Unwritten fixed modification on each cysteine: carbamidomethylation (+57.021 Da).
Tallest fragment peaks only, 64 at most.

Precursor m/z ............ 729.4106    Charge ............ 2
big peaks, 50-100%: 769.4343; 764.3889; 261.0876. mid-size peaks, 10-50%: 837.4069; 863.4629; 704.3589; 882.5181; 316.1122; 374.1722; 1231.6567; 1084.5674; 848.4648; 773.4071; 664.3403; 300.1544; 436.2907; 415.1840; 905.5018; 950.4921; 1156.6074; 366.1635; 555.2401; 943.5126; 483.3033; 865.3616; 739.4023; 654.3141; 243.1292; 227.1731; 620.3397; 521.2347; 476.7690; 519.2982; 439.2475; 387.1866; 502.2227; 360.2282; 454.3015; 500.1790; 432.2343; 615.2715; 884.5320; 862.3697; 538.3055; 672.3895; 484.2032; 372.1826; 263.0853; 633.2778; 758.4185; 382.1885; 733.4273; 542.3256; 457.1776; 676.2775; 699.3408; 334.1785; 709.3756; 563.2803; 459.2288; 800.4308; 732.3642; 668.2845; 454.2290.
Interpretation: ILFSDLPPLWTR
Match confidence: high, 90%
Lower-ranked matches: none
Modified residues: none; Theoretical neutral mass: 1456.8078 Da; Precursor mass error: -0.8 ppm; Order not fixed by the main ion series: S4-D5, P8-R12
Fragment assignments: [(227.1731, "b2"), (672.3895, "y5"), (769.4343, "y6"), (882.5181, "y7"), (1084.5674, "y9"), (1231.6567, "y10")]

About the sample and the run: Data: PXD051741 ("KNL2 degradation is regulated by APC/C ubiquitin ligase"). Taxon: Arabidopsis thaliana. Recorded for this sample: extract: IgG bead affinity purification, in-gel tryptic digest. Digestion protease: trypsin. Measurements were performed with maXis as the instrument.